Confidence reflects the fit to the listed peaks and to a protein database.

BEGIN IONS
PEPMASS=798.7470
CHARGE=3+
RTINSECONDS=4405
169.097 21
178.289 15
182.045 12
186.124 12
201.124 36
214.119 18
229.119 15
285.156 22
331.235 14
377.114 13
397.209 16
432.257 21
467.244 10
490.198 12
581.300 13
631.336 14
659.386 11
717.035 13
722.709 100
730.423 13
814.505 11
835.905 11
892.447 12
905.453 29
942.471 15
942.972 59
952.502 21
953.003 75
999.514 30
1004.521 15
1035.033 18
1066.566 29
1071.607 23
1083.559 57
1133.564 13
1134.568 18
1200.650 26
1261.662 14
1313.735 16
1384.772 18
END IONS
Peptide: unassigned

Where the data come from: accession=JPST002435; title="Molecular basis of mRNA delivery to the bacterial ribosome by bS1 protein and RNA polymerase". The sample comes from Escherichia coli. Recorded for this sample: fraction: peptide SEC fraction 8. Digestion enzyme: trypsin. Fragmentation was carried out by HCD, with Orbitrap Fusion Lumos as the instrument.